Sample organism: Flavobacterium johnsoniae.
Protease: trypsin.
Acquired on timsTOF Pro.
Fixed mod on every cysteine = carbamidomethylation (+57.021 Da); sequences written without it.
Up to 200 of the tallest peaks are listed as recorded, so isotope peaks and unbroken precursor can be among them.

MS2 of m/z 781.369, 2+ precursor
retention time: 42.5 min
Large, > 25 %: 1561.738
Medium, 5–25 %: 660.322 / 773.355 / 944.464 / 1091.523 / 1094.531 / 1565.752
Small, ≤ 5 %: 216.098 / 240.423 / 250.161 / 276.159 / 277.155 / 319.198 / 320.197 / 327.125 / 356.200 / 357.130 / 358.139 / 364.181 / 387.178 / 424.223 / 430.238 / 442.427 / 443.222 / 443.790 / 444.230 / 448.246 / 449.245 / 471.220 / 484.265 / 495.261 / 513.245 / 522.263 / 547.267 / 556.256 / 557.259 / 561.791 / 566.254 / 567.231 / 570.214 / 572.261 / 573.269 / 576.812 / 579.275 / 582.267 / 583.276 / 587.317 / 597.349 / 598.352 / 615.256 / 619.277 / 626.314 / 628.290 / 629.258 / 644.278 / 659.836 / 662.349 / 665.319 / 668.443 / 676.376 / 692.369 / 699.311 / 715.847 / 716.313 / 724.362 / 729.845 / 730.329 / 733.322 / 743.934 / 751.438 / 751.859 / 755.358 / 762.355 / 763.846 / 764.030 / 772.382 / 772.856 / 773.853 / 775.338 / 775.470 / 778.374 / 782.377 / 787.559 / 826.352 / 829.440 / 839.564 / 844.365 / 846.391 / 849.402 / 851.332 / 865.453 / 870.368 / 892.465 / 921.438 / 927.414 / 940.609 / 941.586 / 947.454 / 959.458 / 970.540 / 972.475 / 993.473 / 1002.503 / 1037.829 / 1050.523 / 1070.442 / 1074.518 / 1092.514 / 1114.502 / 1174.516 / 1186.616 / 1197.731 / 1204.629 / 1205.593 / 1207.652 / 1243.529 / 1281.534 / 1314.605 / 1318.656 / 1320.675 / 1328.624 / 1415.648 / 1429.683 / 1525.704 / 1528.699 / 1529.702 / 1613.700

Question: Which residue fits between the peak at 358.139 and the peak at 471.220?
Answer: The spacing comes out at 113.081. That corresponds to leucine or isoleucine (L/I), residue mass 113.084.

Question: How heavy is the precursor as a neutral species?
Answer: That works out to 1560.723 Da: (m/z − 1.00728) × 2.

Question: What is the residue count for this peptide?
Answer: Number of residues: 13.

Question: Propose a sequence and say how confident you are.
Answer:
#1 NENLFDHLMEATK, probability 99%

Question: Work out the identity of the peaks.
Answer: y3 +ATK at 319.20, y4 +E at 448.25, y5 +M at 579.28, y6 +L at 692.37, y7 +H at 829.44, y8 +D at 944.46, y9 +F at 1091.52, y10 +L at 1204.63, y11 +N at 1318.66, y11²⁺ at 659.84, y12²⁺ +E at 724.36, b3 +NEN at 358.14, b4 +L at 471.22, b6 +FD at 733.32, b7 +H at 870.37, b9 +LM at 1114.50, b10 +E at 1243.53, b11 +A at 1314.61, b12 +T at 1415.65, y4-H2O at 430.24, y8-NH3 at 927.41, y9-NH3 at 1074.52, y10-H2O at 1186.62, y12-H2O at 1429.68, y12-NH3²⁺ at 715.85, b12-H2O²⁺ at 699.31, a2 at 216.10, prec-H2O²⁺ at 772.38, prec-NH3²⁺ at 772.86, prec at 1561.74, y4+i at 449.25

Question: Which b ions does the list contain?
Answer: b3, b4, b6, b7, b9, b10, b11 and b12.